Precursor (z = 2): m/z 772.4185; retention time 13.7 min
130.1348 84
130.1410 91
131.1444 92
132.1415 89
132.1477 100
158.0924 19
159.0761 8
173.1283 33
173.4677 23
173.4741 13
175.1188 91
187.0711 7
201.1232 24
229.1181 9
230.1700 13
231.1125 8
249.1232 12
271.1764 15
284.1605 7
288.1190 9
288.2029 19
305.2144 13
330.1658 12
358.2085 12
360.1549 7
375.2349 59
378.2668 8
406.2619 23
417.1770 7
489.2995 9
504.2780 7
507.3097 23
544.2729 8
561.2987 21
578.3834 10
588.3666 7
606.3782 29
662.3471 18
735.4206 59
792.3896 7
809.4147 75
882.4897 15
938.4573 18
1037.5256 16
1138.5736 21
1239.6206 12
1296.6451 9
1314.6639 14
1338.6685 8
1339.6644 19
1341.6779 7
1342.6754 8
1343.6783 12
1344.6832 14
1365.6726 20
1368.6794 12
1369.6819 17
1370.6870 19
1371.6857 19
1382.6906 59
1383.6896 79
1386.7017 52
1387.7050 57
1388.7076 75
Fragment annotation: 158.0924 (y1-NH3); 175.1188 (y1); 271.1764 (y2-NH3); 288.1190 (int. TGE); 288.2029 (y2); 305.2144 (intact tag); 330.1658 (int. TVE); 358.2085 (y3-NH3); 375.2349 (y3); 378.2668 (a1); 406.2619 (b1); 489.2995 (b2-H2O); 504.2780 (y4); 507.3097 (b2); 544.2729 (y5-NH3); 561.2987 (y5); 578.3834 (a3); 588.3666 (b3-H2O); 606.3782 (b3); 662.3471 (y6); 735.4206 (b4); 792.3896 (y7-NH3); 809.4147 (y7); 882.4897 (b5); 938.4573 (y8); 1037.5256 (y9); 1138.5736 (y10)
What it could be:
#1 [+304.2054]-TTVEFTGESLR - very high, 99%
Modifications: an iTRAQ 8-plex tag on the N-terminus
Mass error: +1.8 ppm
Backbone bonds with an ion: 10 of 10
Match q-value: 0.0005
Protein match: V-type proton ATPase subunit B (VMA2, P16140)
Position in protein: 91-101
Species: Saccharomyces cerevisiae
Precursor neutral mass: 1542.822 Da

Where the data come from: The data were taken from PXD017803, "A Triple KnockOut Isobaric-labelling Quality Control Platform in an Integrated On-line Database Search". Sample: Saccharomyces cerevisiae. The protease used was trypsin. Spectra were acquired by HCD fragmentation.